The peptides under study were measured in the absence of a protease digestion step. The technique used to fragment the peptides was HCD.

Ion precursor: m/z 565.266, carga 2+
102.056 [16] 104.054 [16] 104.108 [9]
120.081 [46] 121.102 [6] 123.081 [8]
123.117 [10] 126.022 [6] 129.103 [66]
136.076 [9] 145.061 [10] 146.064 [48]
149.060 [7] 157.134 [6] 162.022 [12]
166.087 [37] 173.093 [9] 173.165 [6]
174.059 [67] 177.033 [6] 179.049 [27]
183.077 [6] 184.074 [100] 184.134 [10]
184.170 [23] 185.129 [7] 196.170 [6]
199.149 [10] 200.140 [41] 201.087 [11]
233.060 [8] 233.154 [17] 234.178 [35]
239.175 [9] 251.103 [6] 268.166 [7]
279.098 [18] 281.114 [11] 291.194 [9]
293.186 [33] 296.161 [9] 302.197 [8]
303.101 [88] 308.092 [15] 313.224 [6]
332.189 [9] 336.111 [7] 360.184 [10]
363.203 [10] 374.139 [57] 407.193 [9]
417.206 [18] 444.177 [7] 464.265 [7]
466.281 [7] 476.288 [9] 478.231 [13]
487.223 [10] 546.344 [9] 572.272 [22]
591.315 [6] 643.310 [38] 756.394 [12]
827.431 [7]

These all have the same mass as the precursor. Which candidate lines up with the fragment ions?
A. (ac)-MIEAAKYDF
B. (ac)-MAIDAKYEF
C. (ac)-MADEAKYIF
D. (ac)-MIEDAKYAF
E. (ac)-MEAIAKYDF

(ac)-MEAIAKYDF (E). Matching the b and y ions to the spectrum gives 7 for A, 2 for B, 2 for C, 2 for D and 11 for E.

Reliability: 99%
Peaks accounted for: {"102.056": "imm(E)", "104.054": "imm(M)", "120.081": "imm(F)", "136.076": "imm(Y)", "146.064": "a1", "166.087": "y1", "174.059": "b1", "281.114": "y2", "303.101": "b2", "313.224": "IAK internal", "363.203": "AKY internal", "374.139": "b3", "407.193": "KYD internal", "444.177": "y3", "476.288": "IAKY internal", "478.231": "AKYD internal", "487.223": "b4", "572.272": "y4", "643.310": "y5", "756.394": "y6", "827.431": "y7"}